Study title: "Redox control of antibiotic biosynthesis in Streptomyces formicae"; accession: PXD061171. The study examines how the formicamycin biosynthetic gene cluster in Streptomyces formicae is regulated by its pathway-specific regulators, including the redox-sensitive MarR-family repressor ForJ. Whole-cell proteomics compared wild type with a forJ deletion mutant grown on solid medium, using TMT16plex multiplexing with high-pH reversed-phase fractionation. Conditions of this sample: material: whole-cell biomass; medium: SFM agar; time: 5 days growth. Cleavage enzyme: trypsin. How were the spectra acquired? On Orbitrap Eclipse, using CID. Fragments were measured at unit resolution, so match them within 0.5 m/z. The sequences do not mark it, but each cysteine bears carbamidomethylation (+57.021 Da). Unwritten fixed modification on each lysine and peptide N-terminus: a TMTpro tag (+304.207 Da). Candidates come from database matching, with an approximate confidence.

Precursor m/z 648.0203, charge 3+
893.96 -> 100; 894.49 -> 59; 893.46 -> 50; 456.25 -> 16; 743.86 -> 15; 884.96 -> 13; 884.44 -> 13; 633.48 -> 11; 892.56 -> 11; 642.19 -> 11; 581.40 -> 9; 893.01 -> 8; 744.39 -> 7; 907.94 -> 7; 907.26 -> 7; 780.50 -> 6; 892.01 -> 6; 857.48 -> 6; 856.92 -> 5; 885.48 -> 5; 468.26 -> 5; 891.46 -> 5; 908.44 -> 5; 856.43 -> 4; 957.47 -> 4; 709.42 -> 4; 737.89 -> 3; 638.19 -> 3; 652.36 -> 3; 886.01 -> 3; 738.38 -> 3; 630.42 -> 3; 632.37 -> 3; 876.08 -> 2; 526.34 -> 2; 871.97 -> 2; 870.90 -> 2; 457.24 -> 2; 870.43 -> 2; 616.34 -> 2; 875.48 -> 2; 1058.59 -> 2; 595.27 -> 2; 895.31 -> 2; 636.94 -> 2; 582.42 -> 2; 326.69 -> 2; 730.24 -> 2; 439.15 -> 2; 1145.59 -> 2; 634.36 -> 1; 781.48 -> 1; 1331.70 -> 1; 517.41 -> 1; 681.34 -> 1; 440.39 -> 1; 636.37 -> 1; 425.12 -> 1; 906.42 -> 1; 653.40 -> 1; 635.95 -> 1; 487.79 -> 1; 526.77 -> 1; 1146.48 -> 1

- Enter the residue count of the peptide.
  It contains 14 residues.

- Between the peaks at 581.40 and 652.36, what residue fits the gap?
  Peak-to-peak difference 70.96; matches alanine (A), residue mass 71.04.

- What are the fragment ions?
  y4 456.25 | y13++ 737.89 | b1 468.26 | b2 581.40 | b3 652.36 | b4 780.50 | b10++ 743.86 | b13++ 884.96 | y6-NH3 709.42 | y7-NH3 856.43 | y8-NH3 957.47 | b7-H2O++ 526.34 | parent-H2O+++ 642.19 | y4 isotope 457.24 | b2 isotope 582.42 | b3 isotope 653.40 | b4 isotope 781.48

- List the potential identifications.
  YIAQSTTFNRPPSR
Match confidence: 99%

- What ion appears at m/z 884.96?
  The annotation at m/z 884.96 is b13++, which stands for the first 13 residues (YIAQSTTFNRPPS), charge 2+.